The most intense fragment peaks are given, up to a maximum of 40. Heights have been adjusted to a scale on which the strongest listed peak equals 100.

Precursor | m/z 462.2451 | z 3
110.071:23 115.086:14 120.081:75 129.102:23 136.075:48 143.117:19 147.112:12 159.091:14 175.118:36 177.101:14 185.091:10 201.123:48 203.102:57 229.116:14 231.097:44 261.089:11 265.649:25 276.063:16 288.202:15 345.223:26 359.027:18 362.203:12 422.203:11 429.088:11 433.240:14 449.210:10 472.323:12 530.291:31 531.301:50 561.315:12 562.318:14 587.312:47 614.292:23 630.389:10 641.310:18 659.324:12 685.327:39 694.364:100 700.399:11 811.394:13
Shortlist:
  HDLTFALGPAGTGK	0.99
Elemental formula: C62H97N17O19
Calculated monoisotopic mass: 1383.7147 Da
Intensity explained: 34%
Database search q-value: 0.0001
Precursor neutral mass: 1383.713 Da
Order taken from the database: H1-F5, G11-G13
Identified fragments:
y1: 147.112
y4: 362.203
y5: 433.240
y6: 530.291
y6(2+): 265.649
y7: 587.312
y8: 700.399
b5: 614.292
b6: 685.327
y1-H2O: 129.102
b4-H2O: 449.210
immonium H: 110.071
immonium F: 120.081

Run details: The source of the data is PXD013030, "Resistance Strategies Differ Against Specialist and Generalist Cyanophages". Sample details: organism: Synechococcus; treatment: cyanophage infection. Enzyme: trypsin. Fragment spectra were generated by HCD and measured on Q Exactive.